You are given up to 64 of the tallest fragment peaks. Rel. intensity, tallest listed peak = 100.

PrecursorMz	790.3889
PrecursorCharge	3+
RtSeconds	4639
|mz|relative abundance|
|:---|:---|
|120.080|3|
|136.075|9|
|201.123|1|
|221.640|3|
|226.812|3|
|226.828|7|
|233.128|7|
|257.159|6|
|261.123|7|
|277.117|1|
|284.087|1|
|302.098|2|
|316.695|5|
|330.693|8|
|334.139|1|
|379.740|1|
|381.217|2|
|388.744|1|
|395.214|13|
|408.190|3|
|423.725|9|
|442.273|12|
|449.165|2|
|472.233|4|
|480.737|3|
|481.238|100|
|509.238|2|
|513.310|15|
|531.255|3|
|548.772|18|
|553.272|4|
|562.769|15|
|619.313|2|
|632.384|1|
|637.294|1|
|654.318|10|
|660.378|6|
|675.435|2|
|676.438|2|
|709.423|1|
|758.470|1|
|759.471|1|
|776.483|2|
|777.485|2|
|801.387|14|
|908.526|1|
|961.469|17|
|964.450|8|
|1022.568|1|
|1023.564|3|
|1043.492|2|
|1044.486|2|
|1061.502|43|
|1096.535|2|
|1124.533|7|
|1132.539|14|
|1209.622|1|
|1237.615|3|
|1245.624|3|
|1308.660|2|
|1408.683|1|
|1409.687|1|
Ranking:
1. [+304.2071]-HAFEGDYLAPYFTAGYSR - 99%
Mods: a TMTpro tag on the N-terminus
Formula: C105[13C]7H154N24[15N]2O31
Share of listed intensity explained: 87%
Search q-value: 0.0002
Precursor neutral mass: 2368.145 Da
Assigned peaks: 120.08 = immonium F; 136.08 = immonium Y; 221.64 = b1^2; 233.13 = int. PY-CO; 257.16 = b2^2; 261.12 = int. PY; 277.12 = int. FE; 284.09 = int. EGD-H2O; 302.10 = int. EGD; 330.69 = b3^2; 334.14 = int. FEG; 395.21 = b4^2; 408.19 = y3-NH3; 423.73 = b5^2; 442.27 = b1; 449.17 = int. FEGD; 472.23 = b6-H2O^2; 481.24 = b6^2; 509.24 = int. PYFT; 513.31 = b2; 531.26 = y9^2; 553.27 = y5; 562.77 = b7^2; 619.31 = b8^2; 632.38 = a3; 637.29 = y6-NH3; 654.32 = y6; 660.38 = b3; 801.39 = y7; 961.47 = b6; 964.45 = y8; 1043.49 = y9-H2O; 1044.49 = y9-NH3; 1061.50 = y9; 1096.54 = a7; 1124.53 = b7; 1132.54 = y10; 1209.62 = a8; 1237.62 = b8; 1245.62 = y11; 1308.66 = b9; 1408.68 = y12; 1409.69 = y12 13C

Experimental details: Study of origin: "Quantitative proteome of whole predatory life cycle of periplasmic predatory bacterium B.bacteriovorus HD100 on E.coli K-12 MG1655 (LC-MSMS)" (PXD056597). Species sampled: Bdellovibrio bacteriovorus HD100. Conditions of this sample: strain: HD100 and K-12 MG1655; material: cell pellet; genotype: wild type; medium: Ca/HEPES buffer. Proteins were cut into peptides with trypsin. Instrument of acquisition: Orbitrap Fusion Lumos.